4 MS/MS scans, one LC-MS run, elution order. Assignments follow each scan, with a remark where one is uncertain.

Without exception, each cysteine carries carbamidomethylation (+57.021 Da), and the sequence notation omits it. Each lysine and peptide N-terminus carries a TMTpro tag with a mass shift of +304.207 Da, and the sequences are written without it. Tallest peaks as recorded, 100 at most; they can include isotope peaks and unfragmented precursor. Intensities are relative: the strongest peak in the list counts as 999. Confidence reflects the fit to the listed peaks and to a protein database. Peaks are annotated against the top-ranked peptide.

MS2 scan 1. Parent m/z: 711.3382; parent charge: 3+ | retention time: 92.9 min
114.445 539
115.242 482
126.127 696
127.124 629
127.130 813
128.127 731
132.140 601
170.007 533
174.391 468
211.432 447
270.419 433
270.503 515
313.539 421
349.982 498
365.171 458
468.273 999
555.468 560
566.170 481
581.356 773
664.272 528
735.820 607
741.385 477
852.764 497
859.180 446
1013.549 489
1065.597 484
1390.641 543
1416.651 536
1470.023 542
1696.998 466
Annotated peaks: {"468.273": "b1", "581.356": "b2", "741.385": "b3", "126.127": "tag reporter", "127.124": "tag reporter", "127.130": "tag reporter", "128.127": "tag reporter", "132.140": "tag reporter"}
Shortlist:
- YICDNQDTISS[Phospho]K 0.50
- YICDNQDTIS[Phospho]SK 0.35
- YICDNQDT[Phospho]ISSK 0.05
Too few site-determining ions to place the modification firmly.

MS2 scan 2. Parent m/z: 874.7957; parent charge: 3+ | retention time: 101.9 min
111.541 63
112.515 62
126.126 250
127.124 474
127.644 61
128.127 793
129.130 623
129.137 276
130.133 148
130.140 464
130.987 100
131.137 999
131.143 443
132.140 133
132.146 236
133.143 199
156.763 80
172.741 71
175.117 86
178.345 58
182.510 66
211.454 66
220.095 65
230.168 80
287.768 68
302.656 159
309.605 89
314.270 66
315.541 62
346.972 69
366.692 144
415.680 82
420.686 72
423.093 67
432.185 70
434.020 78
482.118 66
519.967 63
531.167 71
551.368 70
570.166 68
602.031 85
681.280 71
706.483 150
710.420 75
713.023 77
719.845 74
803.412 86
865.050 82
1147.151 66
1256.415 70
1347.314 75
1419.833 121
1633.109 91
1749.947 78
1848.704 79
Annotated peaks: {"175.117": "y1", "706.483": "y3", "1419.833": "y10", "710.420": "y10²⁺", "126.126": "tag reporter", "127.124": "tag reporter", "128.127": "tag reporter", "129.130": "tag reporter", "129.137": "tag reporter", "130.133": "tag reporter", "130.140": "tag reporter", "131.137": "tag reporter", "131.143": "tag reporter", "132.140": "tag reporter", "132.146": "tag reporter", "133.143": "tag reporter"}
Shortlist:
- SS[Phospho]STTAVANPTLSSLDVKR 0.15
- SSS[Phospho]TTAVANPTLSSLDVKR 0.15
- S[Phospho]SSTTAVANPTLSSLDVKR 0.10
- SSSTT[Phospho]AVANPTLSSLDVKR 0.10
Too few site-determining ions to place the modification firmly.

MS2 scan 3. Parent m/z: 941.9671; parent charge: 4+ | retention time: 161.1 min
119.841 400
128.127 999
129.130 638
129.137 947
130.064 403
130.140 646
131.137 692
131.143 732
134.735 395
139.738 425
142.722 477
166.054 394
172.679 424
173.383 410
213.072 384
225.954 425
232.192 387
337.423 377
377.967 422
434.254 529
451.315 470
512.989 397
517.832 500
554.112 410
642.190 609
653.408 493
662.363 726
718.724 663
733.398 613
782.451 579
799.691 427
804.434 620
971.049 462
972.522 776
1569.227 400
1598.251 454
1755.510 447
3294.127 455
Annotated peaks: {"451.315": "y1", "653.408": "y3", "782.451": "y4", "434.254": "b1", "662.363": "b3", "733.398": "b4", "804.434": "b5", "972.522": "b7-H3PO4", "128.127": "tag reporter", "129.130": "tag reporter", "129.137": "tag reporter", "130.140": "tag reporter", "131.137": "tag reporter", "131.143": "tag reporter"}
Shortlist:
- EDLAAS[Phospho]VPGISGLGGSNSQVSALSWSQETTK 0.70

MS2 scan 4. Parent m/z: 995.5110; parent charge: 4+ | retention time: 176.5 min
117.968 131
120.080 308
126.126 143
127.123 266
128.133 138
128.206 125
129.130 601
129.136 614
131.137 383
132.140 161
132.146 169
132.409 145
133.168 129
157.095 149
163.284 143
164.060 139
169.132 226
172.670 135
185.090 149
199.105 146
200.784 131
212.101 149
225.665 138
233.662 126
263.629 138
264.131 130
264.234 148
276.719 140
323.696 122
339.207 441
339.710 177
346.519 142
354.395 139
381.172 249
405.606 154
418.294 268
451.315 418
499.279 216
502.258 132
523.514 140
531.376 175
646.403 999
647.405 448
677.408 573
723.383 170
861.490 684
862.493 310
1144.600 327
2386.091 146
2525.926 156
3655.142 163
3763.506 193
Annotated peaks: {"451.315": "y1", "677.408": "y3", "339.207": "y3²⁺", "861.490": "y5", "418.294": "b1", "531.376": "b2", "646.403": "b3", "1144.600": "b8", "157.095": "PS-CO internal", "185.090": "PS internal", "212.101": "PN internal", "381.172": "PPAD internal", "120.080": "imm(F)", "126.126": "tag reporter", "127.123": "tag reporter", "128.133": "tag reporter", "129.130": "tag reporter", "129.136": "tag reporter", "131.137": "tag reporter", "132.140": "tag reporter", "132.146": "tag reporter", "339.710": "y3²⁺ 13C", "647.405": "b3 13C", "862.493": "y5 13C"}
Shortlist:
- ILDPNTGEPAPVLSS[Phospho]PPPADVSTFLAFPSPEK 0.35
- ILDPNTGEPAPVLS[Phospho]SPPPADVSTFLAFPSPEK 0.10
- ILDPNTGEPAPVLSSPPPADVS[Phospho]TFLAFPSPEK 0.10
- ILDPNTGEPAPVLSSPPPADVST[Phospho]FLAFPSPEK 0.05
Too few site-determining ions to place the modification firmly.

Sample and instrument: Sample origin: Homo sapiens. Sonication, trypsin digestion (S-trap), TMTpro labelling with global internal standard, Fe(III)-NTA phosphopeptide enrichment, high-pH fractionation, nanoLC (180 min gradient) on Q Exactive HF-X. Digestion enzyme: trypsin. Fragment ions were generated by HCD.